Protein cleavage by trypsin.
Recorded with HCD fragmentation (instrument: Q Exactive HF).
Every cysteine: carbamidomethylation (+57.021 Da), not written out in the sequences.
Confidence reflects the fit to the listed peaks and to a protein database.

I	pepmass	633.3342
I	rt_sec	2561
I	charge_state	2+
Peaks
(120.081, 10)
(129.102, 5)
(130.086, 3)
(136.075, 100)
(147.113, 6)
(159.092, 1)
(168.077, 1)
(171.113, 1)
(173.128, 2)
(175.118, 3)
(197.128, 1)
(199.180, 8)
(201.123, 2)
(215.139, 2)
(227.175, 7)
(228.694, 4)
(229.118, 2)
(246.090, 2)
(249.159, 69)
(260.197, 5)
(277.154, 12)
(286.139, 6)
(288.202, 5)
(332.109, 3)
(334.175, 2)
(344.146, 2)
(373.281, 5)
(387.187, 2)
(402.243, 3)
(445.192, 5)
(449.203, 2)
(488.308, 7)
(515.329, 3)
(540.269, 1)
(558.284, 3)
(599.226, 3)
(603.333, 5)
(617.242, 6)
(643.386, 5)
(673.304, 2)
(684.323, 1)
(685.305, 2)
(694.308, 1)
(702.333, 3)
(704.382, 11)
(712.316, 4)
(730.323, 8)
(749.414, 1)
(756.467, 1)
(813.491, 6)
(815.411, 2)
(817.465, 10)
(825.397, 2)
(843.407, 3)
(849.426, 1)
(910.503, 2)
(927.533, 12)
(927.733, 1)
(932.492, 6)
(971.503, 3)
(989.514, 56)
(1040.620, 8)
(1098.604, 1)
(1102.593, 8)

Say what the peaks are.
{"imm. Y": 136.075, "a_2": 249.159, "y_9": 989.514, "b_2": 277.154, "y_6": 704.382, "y_7": 817.465, "y_10": 1102.593, "internal LL-28": 199.180, "internal LL": 227.175, "y_4": 488.308, "y_1": 147.113, "internal LGD": 286.139, "y_8": 932.492, "y_1-18": 129.102, "y_3": 373.281, "y_5": 603.333, "y_2": 260.197, "internal DLTD": 445.192, "y_1-17": 130.086, "y_9-18": 971.503, "internal TDD": 332.109, "b_4": 449.203, "internal GDLT": 387.187, "b_3": 334.175, "internal DDL": 344.146, "internal DL": 229.118, "internal LT": 215.139, "internal DL-28": 201.123, "internal LT-18": 197.128, "internal LG": 171.113}

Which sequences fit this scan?
YLGDLTDDLLK
Confidence in the match: 99%

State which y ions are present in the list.
y1, y2, y3, y4, y5, y6, y7, y8, y9 and y10.